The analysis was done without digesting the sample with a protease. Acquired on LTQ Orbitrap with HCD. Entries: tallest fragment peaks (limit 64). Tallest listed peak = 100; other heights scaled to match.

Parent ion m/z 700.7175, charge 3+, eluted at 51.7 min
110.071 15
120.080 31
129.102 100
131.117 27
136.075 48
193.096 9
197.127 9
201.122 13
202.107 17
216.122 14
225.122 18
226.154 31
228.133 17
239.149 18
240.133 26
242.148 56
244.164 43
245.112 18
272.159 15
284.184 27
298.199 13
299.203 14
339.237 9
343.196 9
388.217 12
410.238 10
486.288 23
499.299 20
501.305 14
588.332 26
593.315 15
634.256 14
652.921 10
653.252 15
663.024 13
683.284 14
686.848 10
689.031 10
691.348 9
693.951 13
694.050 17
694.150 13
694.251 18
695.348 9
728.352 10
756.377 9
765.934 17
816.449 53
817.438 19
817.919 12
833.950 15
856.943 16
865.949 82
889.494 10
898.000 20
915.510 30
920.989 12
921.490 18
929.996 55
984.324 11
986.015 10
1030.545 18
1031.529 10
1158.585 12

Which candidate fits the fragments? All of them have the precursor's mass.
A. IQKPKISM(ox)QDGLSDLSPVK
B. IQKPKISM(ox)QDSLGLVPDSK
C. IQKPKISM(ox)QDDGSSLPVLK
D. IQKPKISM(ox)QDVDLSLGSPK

Final answer: D, IQKPKISM(ox)QDVDLSLGSPK. The number of matched b and y ions is 9 for A, 9 for B, 10 for C and 13 for D.

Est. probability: 0.99
Fragment assignments: 244.164 = y2, 388.217 = y4, 501.305 = y5, 588.332 = y6, 816.449 = y8, 915.510 = y9, 1030.545 = y10, 1158.585 = y11, 865.949 = y16²⁺, 929.996 = y17²⁺, 242.148 = b2, 298.199 = b5²⁺, 593.315 = b10²⁺, 129.102 = y1-H2O, 226.154 = y2-H2O, 833.950 = y16-CH4SO²⁺, 856.943 = y16-H2O²⁺, 898.000 = y17-CH4SO²⁺, 920.989 = y17-H2O²⁺, 921.490 = y17-NH3²⁺, 225.122 = b2-NH3, 339.237 = PKI internal